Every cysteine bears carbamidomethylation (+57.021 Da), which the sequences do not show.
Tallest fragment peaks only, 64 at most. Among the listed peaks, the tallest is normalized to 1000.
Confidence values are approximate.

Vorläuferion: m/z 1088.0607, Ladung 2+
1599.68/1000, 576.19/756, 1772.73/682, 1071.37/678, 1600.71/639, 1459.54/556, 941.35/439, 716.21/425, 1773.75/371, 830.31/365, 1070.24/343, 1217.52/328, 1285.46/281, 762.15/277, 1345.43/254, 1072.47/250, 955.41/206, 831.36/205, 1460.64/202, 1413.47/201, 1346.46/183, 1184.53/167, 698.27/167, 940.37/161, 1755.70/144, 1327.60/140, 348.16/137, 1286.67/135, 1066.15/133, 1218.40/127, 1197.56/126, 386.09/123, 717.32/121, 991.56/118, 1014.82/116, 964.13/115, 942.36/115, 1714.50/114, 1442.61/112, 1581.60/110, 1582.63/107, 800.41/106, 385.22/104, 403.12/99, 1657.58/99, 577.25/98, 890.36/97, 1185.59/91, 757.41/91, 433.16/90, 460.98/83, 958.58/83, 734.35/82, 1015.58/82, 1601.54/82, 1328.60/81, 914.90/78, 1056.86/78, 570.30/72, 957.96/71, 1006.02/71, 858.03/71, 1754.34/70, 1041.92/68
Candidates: {"[-17.0265]-QHVIDGEKTIIQNPTDQQK": 0.99}
Chemical formula: C93H151N27O33 | Precursor mass error: +4.6 ppm | Share of listed intensity explained: 86% | Bonds covered: 14 of 18 | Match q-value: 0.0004 | Measured neutral mass: 2174.107 Da
Peaks accounted for: [(1599.68, "y14"), (576.19, "b5"), (1772.73, "b16"), (1071.37, "y9"), (1600.71, "y14 isotope"), (1459.54, "b13"), (941.35, "y8-NH3"), (716.21, "y6"), (1773.75, "b16 isotope"), (830.31, "y7"), (1217.52, "b11"), (1285.46, "y11"), (762.15, "b7"), (1345.43, "b12"), (1072.47, "y9 isotope"), (831.36, "y7 isotope"), (1460.64, "b13 isotope"), (1413.47, "y12"), (1346.46, "b12 isotope"), (1184.53, "y10"), (698.27, "y6-H2O or y12-H2O++"), (940.37, "y8-H2O"), (1755.70, "b16-NH3"), (1327.60, "b12-H2O"), (348.16, "b3"), (1218.40, "b11 isotope"), (386.09, "y3-NH3"), (717.32, "y6 isotope"), (991.56, "b9"), (1014.82, "b18++"), (964.13, "y17++"), (942.36, "y8-NH3 isotope"), (1714.50, "y15"), (1442.61, "b13-NH3"), (1581.60, "y14-H2O"), (1582.63, "y14-H2O isotope"), (800.41, "y14++"), (385.22, "y3-H2O"), (403.12, "y3"), (1657.58, "b15"), (577.25, "b5 isotope"), (890.36, "b8"), (1185.59, "y10 isotope"), (433.16, "a4"), (460.98, "b4"), (914.90, "y16++"), (1006.02, "b18-H2O++"), (858.03, "y15++")]

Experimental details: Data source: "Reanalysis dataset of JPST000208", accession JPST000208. organism=Homo sapiens. Experimental condition: material: cultured cells; health: colorectal cancer; mixed cell lines: SW480 (non-metastatic) and SW620 (metastatic). The proteins were cleaved with trypsin. The data come from LTQ Orbitrap Velos. Fragment masses are of low resolution, good to about 0.5 m/z.